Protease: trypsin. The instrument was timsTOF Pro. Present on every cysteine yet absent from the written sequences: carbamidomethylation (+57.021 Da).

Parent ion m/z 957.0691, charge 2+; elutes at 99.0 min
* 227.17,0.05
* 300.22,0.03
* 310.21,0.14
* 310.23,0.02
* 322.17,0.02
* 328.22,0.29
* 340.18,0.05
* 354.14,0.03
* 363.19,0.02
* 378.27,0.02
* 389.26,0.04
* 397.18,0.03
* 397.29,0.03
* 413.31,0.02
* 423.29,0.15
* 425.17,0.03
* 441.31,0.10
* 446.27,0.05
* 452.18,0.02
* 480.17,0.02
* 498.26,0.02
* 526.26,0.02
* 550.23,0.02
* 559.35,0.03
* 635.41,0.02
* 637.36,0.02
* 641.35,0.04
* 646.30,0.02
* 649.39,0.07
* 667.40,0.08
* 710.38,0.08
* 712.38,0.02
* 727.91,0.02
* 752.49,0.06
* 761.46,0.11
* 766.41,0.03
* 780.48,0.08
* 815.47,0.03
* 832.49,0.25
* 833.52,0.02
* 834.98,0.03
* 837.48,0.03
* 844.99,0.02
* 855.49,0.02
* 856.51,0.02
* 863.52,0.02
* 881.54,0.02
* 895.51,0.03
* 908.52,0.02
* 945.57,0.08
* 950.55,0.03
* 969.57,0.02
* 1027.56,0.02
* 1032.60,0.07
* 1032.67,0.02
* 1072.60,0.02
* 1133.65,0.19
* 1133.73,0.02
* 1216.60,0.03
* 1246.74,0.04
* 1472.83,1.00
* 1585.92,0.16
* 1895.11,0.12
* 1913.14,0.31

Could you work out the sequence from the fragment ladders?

Converting the precursor at m/z 957.0691 (2+) to neutral mass gives 1912.124 Da.

y ions, from the C-terminus, starting at water plus a proton (19.018):
y(n) 446.27: +427.25 = residues left unassigned
y(n) 559.35: +113.08 = L/I
y(n) 761.46: +202.11 = tentatively T + T
y(n) 832.49: +71.03 = A
y(n) 945.57: +113.08 = L/I
y(n) 1032.60: +87.03 = S
y(n) 1133.65: +101.05 = T
y(n) 1246.74: +113.09 = L/I
y(n) 1472.83: +226.09 = a gap, perhaps E + P
y(n) 1585.92: +113.09 = L/I
From the last y ion to the whole peptide (MH+): 327.21 = residues left unassigned

b ions read from the N-terminal end; the starting point is a proton (1.007):
b2 227.17: +226.16 = tentatively L/I + L/I
b3 328.22: +101.05 = T
b4 441.31: +113.09 = L/I
b6 667.40: +226.09 = a gap, perhaps E + P
b7 780.48: +113.08 = L/I
b8 881.54: +101.06 = T

These steps get as far as {226.16}TL{226.09}LTSLA{202.11}L{427.25}, leaving the gaps open. L is written for L/I.

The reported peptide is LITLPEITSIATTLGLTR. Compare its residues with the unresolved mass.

226.16 = LI (calculated 226.168)
226.09 = PE (calculated 226.095)
202.11 = TT (calculated 202.095)
427.25 = GLTR (calculated 427.254)
The whole peptide comes to 1912.124 Da, against 1912.124 measured.

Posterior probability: 0.99
Fragment assignments:
- b2, 227.17
- a3, 300.22
- b3-H2O, 310.21
- internal LPE-H2O, 322.17
- b3, 328.22
- internal LPE, 340.18
- a4, 413.31
- b4-H2O, 423.29
- b4, 441.31
- y4, 446.27
- y5, 559.35
- b6-H2O, 649.39
- b6, 667.40
- y14-H2O++, 727.91
- a7, 752.49
- y7, 761.46
- b7, 780.48
- y8-NH3, 815.47
- y8, 832.49
- y16-H2O++, 834.98
- b8-H2O, 863.52
- b8, 881.54
- y9, 945.57
- b9-H2O, 950.55
- y10, 1032.60
- y11, 1133.65
- y12, 1246.74
- y14, 1472.83
- y15, 1585.92
- precursor, 1913.14